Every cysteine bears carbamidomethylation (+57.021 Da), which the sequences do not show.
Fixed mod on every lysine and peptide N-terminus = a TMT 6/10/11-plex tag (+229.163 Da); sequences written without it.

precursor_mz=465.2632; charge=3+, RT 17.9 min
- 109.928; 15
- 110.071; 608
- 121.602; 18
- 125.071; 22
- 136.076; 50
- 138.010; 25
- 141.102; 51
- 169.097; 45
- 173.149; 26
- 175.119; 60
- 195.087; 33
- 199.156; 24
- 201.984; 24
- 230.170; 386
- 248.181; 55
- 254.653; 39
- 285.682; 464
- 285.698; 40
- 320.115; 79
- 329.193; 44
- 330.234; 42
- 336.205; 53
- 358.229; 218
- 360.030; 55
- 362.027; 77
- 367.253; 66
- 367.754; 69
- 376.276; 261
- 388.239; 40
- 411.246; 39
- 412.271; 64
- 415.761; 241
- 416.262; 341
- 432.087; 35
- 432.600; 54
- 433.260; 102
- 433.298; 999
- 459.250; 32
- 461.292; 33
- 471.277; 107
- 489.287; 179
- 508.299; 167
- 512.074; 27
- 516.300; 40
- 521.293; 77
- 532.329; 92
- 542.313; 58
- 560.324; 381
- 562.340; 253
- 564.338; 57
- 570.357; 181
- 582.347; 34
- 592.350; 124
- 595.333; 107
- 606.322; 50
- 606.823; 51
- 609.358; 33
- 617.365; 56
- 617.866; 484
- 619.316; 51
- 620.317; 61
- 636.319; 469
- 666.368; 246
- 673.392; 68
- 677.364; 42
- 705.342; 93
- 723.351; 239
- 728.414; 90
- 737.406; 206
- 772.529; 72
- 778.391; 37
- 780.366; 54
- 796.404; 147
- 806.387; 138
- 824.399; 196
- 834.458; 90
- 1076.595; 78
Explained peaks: {"175.119": "y1", "411.246": "y3", "508.299": "y4", "254.653": "y4^2+", "595.333": "y5", "666.368": "y6", "737.406": "y7", "834.458": "y8", "388.239": "b2", "489.287": "b3", "560.324": "b4", "728.414": "b6", "471.277": "b3-H2O", "542.313": "b4-H2O", "461.292": "a3", "532.329": "a4", "110.071": "Imm-H", "230.170": "whole tag"}
Suggested sequence: ASTAPAASPHVR (confidence 99%)
Modified residues: only the fixed ones
Formula: C57[13C]4H101N18[15N]O18
Precursor error: +0.1 ppm
Cleavages seen: 9 of 11
Protein's organism: Felis catus
Measured neutral mass: 1392.768 Da
Order not fixed by the main ion series: A1-S2, H10-V11

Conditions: Sample source (organism): Felis catus. The sample: material: kidney medulla. Proteolytic enzyme: trypsin. Tandem mass spectra were obtained on Orbitrap Fusion Lumos.